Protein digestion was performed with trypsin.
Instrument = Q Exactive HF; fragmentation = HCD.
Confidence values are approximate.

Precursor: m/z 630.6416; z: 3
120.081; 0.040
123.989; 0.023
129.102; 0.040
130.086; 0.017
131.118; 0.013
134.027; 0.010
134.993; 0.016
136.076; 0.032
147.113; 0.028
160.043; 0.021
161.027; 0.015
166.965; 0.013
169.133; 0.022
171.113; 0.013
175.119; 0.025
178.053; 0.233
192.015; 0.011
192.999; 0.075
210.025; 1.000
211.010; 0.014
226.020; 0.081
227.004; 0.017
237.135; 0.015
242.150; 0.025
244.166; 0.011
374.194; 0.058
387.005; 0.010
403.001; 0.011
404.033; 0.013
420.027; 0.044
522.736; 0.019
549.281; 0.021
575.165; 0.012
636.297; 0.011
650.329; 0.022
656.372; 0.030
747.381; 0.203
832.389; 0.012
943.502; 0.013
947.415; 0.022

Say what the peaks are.
175.12  y1
242.15  b2
374.19  y6++
522.74  b9++
549.28  y4
650.33  y5
747.38  y6
832.39  b7
943.50  y8
947.42  b8

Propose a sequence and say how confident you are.
LQM(ox)EKGEDPVPTC(cam)LTR
Assignment confidence: firm, 99%

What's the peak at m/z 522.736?
The identity of the m/z 522.736 peak is b9++: the first 9 residues (LQMEKGEDP), charge 2+.

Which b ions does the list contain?
b2, b7, b8 and b9.